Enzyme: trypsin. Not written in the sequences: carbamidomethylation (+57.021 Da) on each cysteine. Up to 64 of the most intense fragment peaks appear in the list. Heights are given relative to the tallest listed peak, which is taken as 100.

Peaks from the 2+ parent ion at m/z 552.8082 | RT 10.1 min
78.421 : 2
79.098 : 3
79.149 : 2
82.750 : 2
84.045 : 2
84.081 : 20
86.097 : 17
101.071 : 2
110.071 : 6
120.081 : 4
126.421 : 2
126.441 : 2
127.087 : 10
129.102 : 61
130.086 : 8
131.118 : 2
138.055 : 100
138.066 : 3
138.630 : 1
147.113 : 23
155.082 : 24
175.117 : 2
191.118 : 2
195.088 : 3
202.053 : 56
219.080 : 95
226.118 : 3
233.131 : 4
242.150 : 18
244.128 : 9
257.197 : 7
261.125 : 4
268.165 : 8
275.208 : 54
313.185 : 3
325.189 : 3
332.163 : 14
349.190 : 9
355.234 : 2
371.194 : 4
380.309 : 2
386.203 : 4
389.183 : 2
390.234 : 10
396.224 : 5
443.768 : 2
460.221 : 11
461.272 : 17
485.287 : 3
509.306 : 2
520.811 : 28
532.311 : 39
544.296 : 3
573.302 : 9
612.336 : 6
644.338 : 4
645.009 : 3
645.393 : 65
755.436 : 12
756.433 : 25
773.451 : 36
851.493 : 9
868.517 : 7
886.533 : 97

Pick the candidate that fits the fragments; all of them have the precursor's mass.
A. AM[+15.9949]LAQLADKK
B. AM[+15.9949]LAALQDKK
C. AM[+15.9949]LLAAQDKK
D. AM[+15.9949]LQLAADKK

AM[+15.9949]LQLAADKK, listed as D.

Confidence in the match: 99%
Fragment ions:
- immonium Q-NH3, 84.045
- immonium K-NH3, 84.081
- immonium L/I, 86.097
- immonium Q, 101.071
- y1-H2O, 129.102
- y1-NH3, 130.086
- y1, 147.113
- b2-CH4SO, 155.082
- b2, 219.080
- int M[+15.9949]L-CO, 233.131
- int LQ, 242.150
- int DK, 244.128
- y2-H2O, 257.197
- int M[+15.9949]L, 261.125
- b3-CH4SO, 268.165
- y2, 275.208
- int QLA, 313.185
- b3, 332.163
- int LQL, 355.234
- int LAAD, 371.194
- int AADK, 386.203
- int M[+15.9949]LQ, 389.183
- y3, 390.234
- b4-CH4SO, 396.224
- y8^2, 443.768
- b4, 460.221
- y4, 461.272
- b5-CH4SO, 509.306
- precursor-CH4SO^2, 520.811
- y5, 532.311
- precursor-NH3^2, 544.296
- b5, 573.302
- b6, 644.338
- y6, 645.393
- y7-H2O, 755.436
- y7, 773.451
- y8-H2O, 868.517
- y8, 886.533